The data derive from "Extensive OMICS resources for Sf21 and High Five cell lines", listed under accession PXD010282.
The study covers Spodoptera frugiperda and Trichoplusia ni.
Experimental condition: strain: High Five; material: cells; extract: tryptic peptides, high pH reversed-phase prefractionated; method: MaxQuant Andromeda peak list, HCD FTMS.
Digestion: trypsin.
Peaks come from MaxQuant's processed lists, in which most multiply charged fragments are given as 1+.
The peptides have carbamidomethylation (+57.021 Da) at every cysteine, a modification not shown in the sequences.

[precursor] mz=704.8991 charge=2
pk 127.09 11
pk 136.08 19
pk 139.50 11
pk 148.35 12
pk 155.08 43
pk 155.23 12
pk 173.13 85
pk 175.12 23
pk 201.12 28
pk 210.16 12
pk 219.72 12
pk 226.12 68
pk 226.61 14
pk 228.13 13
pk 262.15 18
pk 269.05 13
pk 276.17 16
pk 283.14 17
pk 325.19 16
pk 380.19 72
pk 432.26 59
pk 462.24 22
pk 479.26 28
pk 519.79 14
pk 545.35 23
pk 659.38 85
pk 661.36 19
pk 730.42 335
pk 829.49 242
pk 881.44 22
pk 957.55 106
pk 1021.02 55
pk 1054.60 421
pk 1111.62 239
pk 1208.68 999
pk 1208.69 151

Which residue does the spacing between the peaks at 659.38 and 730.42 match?
That is a gap of 71.04, so it matches alanine (A) (residue mass 71.04).

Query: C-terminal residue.
It is arginine (R).

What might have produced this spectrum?
SLPGPQVANIGVTR
Confidence: 99%

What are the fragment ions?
{"y1": 175.12, "y2": 276.17, "y4": 432.26, "y5": 545.35, "y6": 659.38, "y7": 730.42, "y8": 829.49, "y9": 957.55, "y10": 1054.60, "y11": 1111.62, "y12": 1208.68, "b2": 201.12, "b7-H2O": 661.36, "a2": 173.13, "int(PG-CO)": 127.09, "int(PG)": 155.08, "int(PQ)": 226.12, "int(QV)": 228.13, "int(GPQ)": 283.14, "int(PGPQ)": 380.19, "int(PGPQV)": 479.26}

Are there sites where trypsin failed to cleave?
Zero.

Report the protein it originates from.
LIM domain-containing protein jub (LOC113493261, A0A7E5VF89, Trichoplusia ni), residues 232 to 245.

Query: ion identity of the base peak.
The peak at m/z 1208.68 is the ion y12, which here means the last 12 residues (PGPQVANIGVTR), charge 1+.